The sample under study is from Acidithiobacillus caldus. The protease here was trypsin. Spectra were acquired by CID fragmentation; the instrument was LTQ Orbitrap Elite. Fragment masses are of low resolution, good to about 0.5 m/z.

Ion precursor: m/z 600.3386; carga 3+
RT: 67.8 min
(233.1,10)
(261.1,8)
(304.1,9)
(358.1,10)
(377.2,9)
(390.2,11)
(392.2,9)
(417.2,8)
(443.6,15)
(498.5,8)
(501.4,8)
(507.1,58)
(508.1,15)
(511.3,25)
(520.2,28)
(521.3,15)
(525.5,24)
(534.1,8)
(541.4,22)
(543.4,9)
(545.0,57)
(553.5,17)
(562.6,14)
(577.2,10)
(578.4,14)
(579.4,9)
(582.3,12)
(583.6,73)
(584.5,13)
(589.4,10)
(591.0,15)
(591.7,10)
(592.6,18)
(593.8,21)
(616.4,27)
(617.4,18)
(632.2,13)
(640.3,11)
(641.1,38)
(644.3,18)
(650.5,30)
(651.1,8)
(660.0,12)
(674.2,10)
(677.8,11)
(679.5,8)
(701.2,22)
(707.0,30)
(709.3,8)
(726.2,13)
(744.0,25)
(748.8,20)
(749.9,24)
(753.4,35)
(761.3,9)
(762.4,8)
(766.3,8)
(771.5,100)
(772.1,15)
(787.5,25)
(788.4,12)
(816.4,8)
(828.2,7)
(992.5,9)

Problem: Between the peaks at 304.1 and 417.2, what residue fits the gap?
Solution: A residue mass of 113.1, that of leucine or isoleucine (L/I), matches the observed gap of 113.1.

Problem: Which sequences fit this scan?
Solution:
#1 MFIQPGLPVTVAQLER (99%)

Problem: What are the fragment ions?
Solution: 261.1 b2-H2O+; 304.1 y2+; 392.2 b3+; 417.2 y3+; 507.1 y9++; 520.2 b4+; 534.1 b10-H2O++; 583.6 b11-H2O++; 592.6 b11++; 616.4 y5+; 761.3 y14++; 787.5 b7+; 788.4 b7+ isotope; 816.4 y7+

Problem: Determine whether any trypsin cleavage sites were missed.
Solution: Count: 0.

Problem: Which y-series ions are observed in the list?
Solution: y2, y3, y5, y7, y9 and y14.

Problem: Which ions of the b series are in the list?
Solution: b3, b4, b7 and b11.

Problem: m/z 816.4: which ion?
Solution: m/z 816.4 is due to y7+, that is, the last 7 residues (TVAQLER), charge 1+.